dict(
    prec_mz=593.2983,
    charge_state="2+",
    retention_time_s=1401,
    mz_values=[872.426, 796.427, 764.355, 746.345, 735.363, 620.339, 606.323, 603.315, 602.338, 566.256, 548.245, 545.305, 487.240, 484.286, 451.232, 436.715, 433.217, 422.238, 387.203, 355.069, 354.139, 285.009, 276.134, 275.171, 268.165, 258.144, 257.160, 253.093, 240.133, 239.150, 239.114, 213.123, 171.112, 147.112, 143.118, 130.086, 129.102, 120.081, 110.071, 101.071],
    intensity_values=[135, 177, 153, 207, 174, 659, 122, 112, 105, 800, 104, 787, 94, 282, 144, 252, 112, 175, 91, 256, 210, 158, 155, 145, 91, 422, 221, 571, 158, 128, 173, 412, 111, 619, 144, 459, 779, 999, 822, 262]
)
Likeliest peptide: [Acetyl]-GLTHDPTFQK [99%]
Mods: acetylation on the N-terminus; Chemical formula: C53H80N14O17; Calculated mass: 1184.5826 Da; Bond coverage: 7 of 9; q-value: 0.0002; Precursor neutral mass: 1184.582 Da; Residues whose order the peaks leave open: G1-L2, P6-T7
Peak assignments:
y1 147.112
y2 275.171
y3 422.238
y5 620.339
y6 735.363
y7 872.426
y7 2+ 436.715
y8 2+ 487.240
b2 213.123
b4 451.232
b5 566.256
b7 764.355
y1-H2O 129.102
y1-NH3 130.086
y2-H2O 257.160
y2-NH3 258.144
y5-NH3 603.315
b4-H2O 433.217
b5-H2O 548.245
b7-H2O 746.345
internal-TH 239.114
internal-HD 253.093
internal-FQ 276.134
internal-THD 354.139
immonium Q 101.071
immonium H 110.071
immonium F 120.081

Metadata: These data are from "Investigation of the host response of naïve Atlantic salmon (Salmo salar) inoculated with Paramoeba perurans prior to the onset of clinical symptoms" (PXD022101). This one is from Salmo salar. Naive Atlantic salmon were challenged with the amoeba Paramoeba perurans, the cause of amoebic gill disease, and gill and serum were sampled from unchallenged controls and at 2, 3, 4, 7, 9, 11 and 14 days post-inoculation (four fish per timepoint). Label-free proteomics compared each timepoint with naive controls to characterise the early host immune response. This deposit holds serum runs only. Sample details: material: blood serum. Enzyme: trypsin. Spectra from Q Exactive, fragmentation method HCD.